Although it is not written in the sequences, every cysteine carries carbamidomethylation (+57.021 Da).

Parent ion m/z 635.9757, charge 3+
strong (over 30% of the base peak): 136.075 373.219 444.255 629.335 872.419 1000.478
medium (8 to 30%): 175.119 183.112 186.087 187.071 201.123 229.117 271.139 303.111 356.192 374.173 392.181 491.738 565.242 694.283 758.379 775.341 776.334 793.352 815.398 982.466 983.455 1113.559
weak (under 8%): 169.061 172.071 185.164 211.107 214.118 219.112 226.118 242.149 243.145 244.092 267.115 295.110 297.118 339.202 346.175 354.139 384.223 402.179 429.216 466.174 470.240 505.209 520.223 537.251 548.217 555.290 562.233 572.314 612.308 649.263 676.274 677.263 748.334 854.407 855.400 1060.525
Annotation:
  175.119 y1 +R
  373.219 y3 +PT
  444.255 y4 +A
  572.314 y5 +Q
  629.335 y6 +G
  758.379 y7 +E
  815.398 y8 +G
  872.419 y9 +G
  1000.478 y10 +Q
  1113.559 y11 +I
  229.117 b2 +EV
  392.181 b3 +Y
  694.283 b6 +MGN
  793.352 b7 +V
  356.192 y3-NH3
  214.118 y4-NH3²⁺
  555.290 y5-NH3
  612.308 y6-NH3
  854.407 y9-H2O
  855.400 y9-NH3
  982.466 y10-H2O
  983.455 y10-NH3
  491.738 y10-H2O²⁺
  211.107 b2-H2O
  374.173 b3-H2O
  505.209 b4-H2O
  562.233 b5-H2O
  676.274 b6-H2O
  677.263 b6-NH3
  775.341 b7-H2O
  201.123 a2
  169.061 int. GE-H2O
  172.071 int. GN
  186.087 int. QG
  187.071 int. GE
  242.149 int. IQ
  244.092 int. GGE
  267.115 int. YM-CO
  271.139 int. GNV
  295.110 int. YM
  303.111 int. MGN
  384.223 int. GNVI
  402.179 int. MGNV
  466.174 int. YMGN
  136.075 immonium Y
Assignment: EVYMGNVIQGGEGQAPTR
Confidence in the match: 99%
Not ruled out: -
Modified residues: none | Elemental formula: C80H128N24O28S | Monoisotopic mass: 1904.9051 Da | Precursor error: +0.1 ppm | Cleavages seen: 13 of 17 | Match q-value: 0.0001 | Protein: Acetyl-CoA acetyltransferase, mitochondrial (Acat1, Q8QZT1) | Protein's organism: Mus musculus | Observed mass: 1904.905 Da | Order not shown by the fragments: E1-V2, M4-N6, P16-T17

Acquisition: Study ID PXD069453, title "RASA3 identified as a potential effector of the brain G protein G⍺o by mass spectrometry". Biological source: Mus musculus. Protease: trypsin. MS instrument: Q Exactive Plus | fragmentation: HCD.